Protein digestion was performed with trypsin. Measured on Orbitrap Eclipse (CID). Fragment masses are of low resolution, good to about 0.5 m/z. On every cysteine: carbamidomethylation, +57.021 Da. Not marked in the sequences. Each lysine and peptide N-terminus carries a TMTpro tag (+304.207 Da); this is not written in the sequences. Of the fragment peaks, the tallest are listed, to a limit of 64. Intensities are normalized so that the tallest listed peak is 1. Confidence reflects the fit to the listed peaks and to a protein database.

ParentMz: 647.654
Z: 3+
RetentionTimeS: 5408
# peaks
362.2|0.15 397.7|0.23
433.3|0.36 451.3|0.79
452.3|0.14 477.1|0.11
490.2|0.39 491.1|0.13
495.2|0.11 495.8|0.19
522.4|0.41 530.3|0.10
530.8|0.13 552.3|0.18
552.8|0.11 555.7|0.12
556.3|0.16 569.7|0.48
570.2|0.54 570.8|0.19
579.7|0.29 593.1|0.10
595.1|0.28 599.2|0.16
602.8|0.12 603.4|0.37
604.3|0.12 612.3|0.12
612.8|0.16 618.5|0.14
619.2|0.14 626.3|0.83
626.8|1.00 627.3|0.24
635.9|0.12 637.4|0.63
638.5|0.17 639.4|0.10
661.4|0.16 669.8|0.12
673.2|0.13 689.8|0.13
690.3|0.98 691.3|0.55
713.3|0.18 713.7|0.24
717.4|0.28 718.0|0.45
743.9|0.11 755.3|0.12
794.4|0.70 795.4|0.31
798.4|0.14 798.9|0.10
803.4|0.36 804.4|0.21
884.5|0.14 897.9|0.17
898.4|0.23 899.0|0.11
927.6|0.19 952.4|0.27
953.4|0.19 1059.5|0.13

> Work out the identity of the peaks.
490.2: y(4), 603.4: y(5), 803.4: y(7), 495.2: y(8)²⁺, 552.8: y(9)²⁺, 755.3: y(12)²⁺, 433.3: b(1), 530.3: b(2), 952.4: b(5), 570.2: b(6)²⁺, 669.8: b(8)²⁺, 626.3: y(10)²⁺ or b(7)²⁺, 690.3: y(6) or b(3), 491.1: y(4) M+1, 604.3: y(5) M+1, 804.4: y(7) M+1, 953.4: b(5) M+1

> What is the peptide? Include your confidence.
  QPCFDWLSLDEAR (99%)

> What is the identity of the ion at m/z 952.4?
Peak m/z 952.4 -> b(5): the first 5 residues (QPCFD), charge 1+.

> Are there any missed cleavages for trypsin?
No missed cleavages.

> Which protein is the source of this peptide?
Probable phosphoketolase (KY5_7543c, A0A291QLH4), residues 581 to 593.

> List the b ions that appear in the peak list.
b1, b2, b5, b6 and b8.